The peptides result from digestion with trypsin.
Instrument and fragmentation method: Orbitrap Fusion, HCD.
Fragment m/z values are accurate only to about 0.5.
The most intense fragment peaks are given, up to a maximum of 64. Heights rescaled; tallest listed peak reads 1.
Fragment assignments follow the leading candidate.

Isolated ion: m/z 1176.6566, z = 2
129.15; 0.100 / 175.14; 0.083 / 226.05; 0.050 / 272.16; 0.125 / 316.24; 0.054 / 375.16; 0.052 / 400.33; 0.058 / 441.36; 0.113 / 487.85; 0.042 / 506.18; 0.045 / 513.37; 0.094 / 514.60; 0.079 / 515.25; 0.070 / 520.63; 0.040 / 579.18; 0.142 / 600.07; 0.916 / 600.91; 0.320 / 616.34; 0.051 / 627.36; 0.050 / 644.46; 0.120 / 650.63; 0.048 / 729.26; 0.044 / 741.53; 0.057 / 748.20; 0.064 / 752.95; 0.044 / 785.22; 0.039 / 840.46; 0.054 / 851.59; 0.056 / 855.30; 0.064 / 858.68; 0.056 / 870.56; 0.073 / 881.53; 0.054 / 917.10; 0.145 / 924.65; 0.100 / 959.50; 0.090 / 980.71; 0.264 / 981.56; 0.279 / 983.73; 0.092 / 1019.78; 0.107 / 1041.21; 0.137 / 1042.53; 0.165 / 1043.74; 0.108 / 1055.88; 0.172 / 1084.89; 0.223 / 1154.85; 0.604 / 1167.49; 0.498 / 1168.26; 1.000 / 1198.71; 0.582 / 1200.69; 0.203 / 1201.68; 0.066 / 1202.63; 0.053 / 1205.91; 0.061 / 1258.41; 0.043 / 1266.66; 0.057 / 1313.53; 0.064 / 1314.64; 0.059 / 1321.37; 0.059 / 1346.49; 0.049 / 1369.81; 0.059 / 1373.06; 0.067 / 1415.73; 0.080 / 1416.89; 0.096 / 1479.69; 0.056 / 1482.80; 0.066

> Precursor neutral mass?
2351.299 Da = 2 × (m/z − 1.00728).

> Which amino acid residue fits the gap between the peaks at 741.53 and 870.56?
The residue mass of glutamate (E) is 129.04, which matches the gap of 129.03.

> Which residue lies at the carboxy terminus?
Arginine, R.

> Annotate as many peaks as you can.
* 175.14 = y1
* 272.16 = y2
* 400.33 = y3
* 616.34 = a5
* 627.36 = b5-NH3
* 644.46 = b5
* 729.26 = y6
* 741.53 = b6
* 870.56 = b7
* 983.73 = b8
* 1041.21 = b18 2+
* 1167.49 = prec-H2O 2+
* 1369.81 = y12
* 1482.80 = y13

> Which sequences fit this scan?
{"FVIKRPELLTHSTTEVTQPR": "99%"}

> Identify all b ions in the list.
b5, b6, b7, b8 and b18.

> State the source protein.
General transcription factor II-I (Gtf2i, Q9ESZ8), residues 536 to 555.

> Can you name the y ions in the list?
y1, y2, y3, y6, y12 and y13.